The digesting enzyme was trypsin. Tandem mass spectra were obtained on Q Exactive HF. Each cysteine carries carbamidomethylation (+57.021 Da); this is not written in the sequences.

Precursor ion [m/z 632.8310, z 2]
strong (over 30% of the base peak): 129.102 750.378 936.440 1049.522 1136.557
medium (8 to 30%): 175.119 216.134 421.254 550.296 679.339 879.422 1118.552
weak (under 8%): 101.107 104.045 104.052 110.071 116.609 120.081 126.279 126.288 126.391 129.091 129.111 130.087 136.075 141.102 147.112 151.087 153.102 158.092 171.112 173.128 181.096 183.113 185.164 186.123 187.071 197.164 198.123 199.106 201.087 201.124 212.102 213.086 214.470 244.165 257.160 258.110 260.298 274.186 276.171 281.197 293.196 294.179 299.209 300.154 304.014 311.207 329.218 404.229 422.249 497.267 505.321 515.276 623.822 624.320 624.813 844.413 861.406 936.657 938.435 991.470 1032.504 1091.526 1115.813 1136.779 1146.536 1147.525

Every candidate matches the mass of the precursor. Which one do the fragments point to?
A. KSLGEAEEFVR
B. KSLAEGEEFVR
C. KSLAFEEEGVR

The answer is A. Ion types: b and y; matched: 14 for A, 12 for B and 8 for C.

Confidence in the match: almost certain, 99%
Fragment annotation: y1 = 175.119, y2 = 274.186, y3 = 421.254, y4 = 550.296, y5 = 679.339, y6 = 750.378, y7 = 879.422, y8 = 936.440, y9 = 1049.522, y10 = 1136.557, b2 = 216.134, b3 = 329.218, b5 = 515.276, b9 = 991.470, y1-NH3 = 158.092, y2-NH3 = 257.160, y3-NH3 = 404.229, y7-H2O = 861.406, y9-NH3 = 1032.504, y10-H2O = 1118.552, b2-H2O = 198.123, b2-NH3 = 199.106, b3-H2O = 311.207, b5-H2O = 497.267, a1 = 101.107, p-H2O++ = 623.822, p-NH3++ = 624.320, int(LG) = 171.112, int(SL-CO) = 173.128, int(SL-H2O) = 183.113, int(GE) = 187.071, int(EA) = 201.087, int(SL) = 201.124, int(GEA) = 258.110, int(LGE) = 300.154, F immonium = 120.081